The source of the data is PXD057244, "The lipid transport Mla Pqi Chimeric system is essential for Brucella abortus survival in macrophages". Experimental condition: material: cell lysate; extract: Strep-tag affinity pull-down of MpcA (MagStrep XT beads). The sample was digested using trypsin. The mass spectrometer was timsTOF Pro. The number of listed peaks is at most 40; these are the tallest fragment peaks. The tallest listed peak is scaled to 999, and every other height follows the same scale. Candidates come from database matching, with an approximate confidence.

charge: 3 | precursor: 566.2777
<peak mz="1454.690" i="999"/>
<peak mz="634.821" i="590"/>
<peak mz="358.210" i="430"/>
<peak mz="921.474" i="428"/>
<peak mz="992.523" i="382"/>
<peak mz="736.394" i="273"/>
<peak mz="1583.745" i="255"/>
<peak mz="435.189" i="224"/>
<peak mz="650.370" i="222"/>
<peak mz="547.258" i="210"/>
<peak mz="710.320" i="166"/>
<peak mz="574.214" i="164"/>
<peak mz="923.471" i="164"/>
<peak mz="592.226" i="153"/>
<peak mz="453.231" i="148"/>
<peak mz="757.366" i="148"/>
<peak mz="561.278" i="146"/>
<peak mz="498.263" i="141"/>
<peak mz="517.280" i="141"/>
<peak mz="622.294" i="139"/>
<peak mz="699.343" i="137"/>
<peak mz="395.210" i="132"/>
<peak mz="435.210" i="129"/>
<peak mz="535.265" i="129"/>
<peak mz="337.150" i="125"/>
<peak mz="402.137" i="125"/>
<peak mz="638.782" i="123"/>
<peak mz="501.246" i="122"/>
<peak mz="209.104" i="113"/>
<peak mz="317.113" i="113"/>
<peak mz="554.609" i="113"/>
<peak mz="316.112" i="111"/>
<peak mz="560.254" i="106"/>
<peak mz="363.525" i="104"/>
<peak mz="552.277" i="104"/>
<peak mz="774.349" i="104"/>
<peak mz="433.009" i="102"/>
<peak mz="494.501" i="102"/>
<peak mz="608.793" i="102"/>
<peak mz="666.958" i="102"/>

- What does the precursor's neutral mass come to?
  1695.811 Da, where the mass equals 3 times (m/z − 1.00728).

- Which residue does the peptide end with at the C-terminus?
  Lysine, i.e. K.

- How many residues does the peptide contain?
  15 residues long.

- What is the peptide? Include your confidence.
  LEGEFEAGQSYKPNK - very strong, 99%

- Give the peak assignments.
  y3 at 358.210 | y10-H2O^2 at 552.277 | y10^2 at 561.278 | y11^2 at 634.821 | y12^2 at 699.343 | b13-NH3^2 at 710.320 | y6 at 736.394 | y8 at 921.474 | y9 at 992.523 | y13 at 1454.690 | y14 at 1583.745

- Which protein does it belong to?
  2-oxoglutarate dehydrogenase E1 component (sucA, Q57AX5), residues 568 to 582.